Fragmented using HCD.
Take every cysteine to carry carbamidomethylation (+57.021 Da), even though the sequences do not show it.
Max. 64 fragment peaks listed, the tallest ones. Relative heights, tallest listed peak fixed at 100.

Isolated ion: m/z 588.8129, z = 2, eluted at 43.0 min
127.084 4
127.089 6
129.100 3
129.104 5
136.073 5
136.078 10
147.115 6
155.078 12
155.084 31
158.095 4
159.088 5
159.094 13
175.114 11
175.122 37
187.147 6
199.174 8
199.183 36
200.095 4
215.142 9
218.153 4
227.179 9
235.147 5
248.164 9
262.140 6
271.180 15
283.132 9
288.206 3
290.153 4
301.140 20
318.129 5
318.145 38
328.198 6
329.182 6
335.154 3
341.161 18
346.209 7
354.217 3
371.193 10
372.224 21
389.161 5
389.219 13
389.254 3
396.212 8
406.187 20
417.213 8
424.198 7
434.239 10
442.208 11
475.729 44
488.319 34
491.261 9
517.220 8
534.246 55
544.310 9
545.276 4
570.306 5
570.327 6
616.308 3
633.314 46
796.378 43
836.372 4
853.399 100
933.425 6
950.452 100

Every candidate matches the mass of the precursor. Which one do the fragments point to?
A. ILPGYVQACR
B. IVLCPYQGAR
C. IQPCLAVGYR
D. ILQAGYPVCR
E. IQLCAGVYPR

A, sequence ILPGYVQACR. b and y ion matches: 11 for A, 1 for B, 1 for C, 5 for D and 1 for E.

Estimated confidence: secure, 99%
Explained peaks: 175.122 is y1, 335.154 is y2, 406.187 is y3, 534.246 is y4, 633.314 is y5, 796.378 is y6, 853.399 is y7, 950.452 is y8, 475.729 is y8++, 227.179 is b2, 544.310 is b5, 158.095 is y1-NH3, 389.161 is y3-NH3, 517.220 is y4-NH3, 836.372 is y7-NH3, 933.425 is y8-NH3, 199.183 is a2, 318.145 is internal PGY, 417.213 is internal PGYV, 545.276 is internal PGYVQ, 616.308 is internal PGYVQA, 136.078 is imm(Y)